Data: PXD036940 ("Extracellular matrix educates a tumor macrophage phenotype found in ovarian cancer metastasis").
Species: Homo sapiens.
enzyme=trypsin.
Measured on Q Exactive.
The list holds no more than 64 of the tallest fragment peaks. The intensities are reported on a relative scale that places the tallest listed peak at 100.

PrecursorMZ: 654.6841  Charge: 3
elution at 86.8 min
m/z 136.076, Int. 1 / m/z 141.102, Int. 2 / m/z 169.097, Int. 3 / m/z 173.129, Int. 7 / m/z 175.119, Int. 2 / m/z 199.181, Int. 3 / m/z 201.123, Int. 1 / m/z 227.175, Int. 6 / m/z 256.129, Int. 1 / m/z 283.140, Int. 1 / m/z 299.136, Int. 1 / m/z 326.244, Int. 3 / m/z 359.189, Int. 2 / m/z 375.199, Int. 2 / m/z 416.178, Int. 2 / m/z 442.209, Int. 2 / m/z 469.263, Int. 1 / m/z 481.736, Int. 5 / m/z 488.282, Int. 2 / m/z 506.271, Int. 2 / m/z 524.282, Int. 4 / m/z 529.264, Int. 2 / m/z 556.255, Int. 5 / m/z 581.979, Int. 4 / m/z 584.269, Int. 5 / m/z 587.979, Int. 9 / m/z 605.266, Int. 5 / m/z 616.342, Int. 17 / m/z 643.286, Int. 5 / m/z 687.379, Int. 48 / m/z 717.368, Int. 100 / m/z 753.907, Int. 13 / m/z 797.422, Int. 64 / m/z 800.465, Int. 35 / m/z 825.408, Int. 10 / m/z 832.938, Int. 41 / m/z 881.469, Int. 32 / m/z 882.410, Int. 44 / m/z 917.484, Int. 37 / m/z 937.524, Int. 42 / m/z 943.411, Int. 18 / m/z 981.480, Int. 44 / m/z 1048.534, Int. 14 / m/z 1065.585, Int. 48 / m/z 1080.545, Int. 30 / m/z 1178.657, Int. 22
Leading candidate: SIPASAEQIQHLAGAIAER
Confidence: almost certain, 99%
Precursor error: -1.3 ppm; Intensity explained: 54%; Cleavages seen: 13 of 18; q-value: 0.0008; Protein match: Laminin subunit beta-2 (LAMB2, P55268); Organism: Homo sapiens; Observed mass: 1961.030 Da; Termini: one end was not made by the enzyme
Ions assigned: 141.102: int(PA-CO), 169.097: int(PA), 173.129: a2, 175.119: y1, 201.123: b2, 256.129: int(PAS), 375.199: y3, 416.178: int(SAEQ), 469.263: y9^2, 488.282: y4, 524.282: y10-H2O^2, 584.269: int(PASAEQ), 587.979: y17^3, 616.342: y6, 687.379: y7, 753.907: y14^2, 797.422: y15^2, 800.465: y8, 832.938: y16^2, 881.469: y17^2, 937.524: y9, 1065.585: y10, 1178.657: y11